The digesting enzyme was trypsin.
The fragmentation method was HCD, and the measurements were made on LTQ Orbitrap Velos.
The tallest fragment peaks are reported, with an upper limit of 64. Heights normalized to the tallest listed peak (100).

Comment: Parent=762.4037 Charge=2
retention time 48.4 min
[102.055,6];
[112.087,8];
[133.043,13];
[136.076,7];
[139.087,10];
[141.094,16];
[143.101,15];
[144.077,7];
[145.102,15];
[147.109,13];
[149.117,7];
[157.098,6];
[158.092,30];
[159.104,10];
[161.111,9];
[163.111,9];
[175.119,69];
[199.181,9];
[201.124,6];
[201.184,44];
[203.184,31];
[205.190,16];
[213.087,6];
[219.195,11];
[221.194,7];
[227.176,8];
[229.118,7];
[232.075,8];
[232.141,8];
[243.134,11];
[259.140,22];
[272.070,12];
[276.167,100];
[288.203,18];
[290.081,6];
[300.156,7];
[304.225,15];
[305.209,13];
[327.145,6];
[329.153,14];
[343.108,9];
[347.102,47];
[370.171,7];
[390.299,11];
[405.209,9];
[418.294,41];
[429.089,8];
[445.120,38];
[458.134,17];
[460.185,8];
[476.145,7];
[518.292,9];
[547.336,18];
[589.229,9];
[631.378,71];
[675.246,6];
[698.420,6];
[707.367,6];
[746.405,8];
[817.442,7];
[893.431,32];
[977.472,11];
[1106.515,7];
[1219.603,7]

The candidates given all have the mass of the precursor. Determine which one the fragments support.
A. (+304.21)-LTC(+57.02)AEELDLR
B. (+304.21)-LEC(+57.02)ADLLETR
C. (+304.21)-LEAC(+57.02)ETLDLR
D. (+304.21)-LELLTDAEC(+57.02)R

Answer: B
b and y ions that find a matching peak: 4 for A, 13 for B, 7 for C and 5 for D.

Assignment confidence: firm, 99%
Annotated peaks: 175.119 -> y1, 276.167 -> y2, 405.209 -> y3, 518.292 -> y4, 631.378 -> y5, 746.405 -> y6, 817.442 -> y7, 977.472 -> y8, 1106.515 -> y9, 418.294 -> b1, 547.336 -> b2, 707.367 -> b3, 893.431 -> b5, 158.092 -> y1-NH3, 259.140 -> y2-NH3, 390.299 -> a1, 199.181 -> internal-LL-CO, 201.124 -> internal-DL-CO, 227.176 -> internal-LL, 229.118 -> internal-DL, 232.075 -> internal-C(+57.02)A, 243.134 -> internal-LE, 272.070 -> internal-EC(+57.02)-H2O, 290.081 -> internal-EC(+57.02), 300.156 -> internal-ADL, 347.102 -> internal-C(+57.02)AD, 460.185 -> internal-C(+57.02)ADL, 476.145 -> internal-EC(+57.02)AD, 102.055 -> Imm-E, 112.087 -> Imm-R-NH3, 133.043 -> Imm-C(cam), 305.209 -> intact tag